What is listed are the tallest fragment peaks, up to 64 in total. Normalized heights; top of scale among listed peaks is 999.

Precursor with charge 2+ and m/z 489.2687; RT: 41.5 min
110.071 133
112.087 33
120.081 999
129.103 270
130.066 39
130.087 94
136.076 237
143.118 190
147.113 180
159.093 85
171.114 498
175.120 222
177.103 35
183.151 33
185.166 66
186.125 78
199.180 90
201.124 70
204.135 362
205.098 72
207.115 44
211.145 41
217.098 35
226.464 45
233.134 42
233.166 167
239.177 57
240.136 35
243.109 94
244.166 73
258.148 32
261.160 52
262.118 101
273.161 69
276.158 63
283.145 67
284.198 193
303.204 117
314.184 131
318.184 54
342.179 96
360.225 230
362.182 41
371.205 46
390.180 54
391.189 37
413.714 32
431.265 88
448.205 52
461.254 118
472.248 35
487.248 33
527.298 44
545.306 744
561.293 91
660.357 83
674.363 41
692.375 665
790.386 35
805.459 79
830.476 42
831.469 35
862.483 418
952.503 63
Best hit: FGIVLGDEK - firm, 99%
Modified residues: none; Formula: C45H72N10O14; Monoisotopic mass: 976.5229 Da; Matched intensity: 25%; Bond coverage: 8 of 8; Measured neutral mass: 976.523 Da
Ion assignments: {"120.081": "imm. F", "129.103": "y(1)-H2O+", "147.113": "y(1)+", "130.087": "y(1)-NH3+", "561.293": "y(5)+", "660.357": "y(6)+", "205.098": "b(2)+", "276.158": "y(2)+", "318.184": "b(3)+", "448.205": "y(4)+", "830.476": "y(8)+", "391.189": "y(3)+", "177.103": "a(2)+", "258.148": "y(2)-H2O+"}

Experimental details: Protease used: trypsin. Fragmentation by HCD.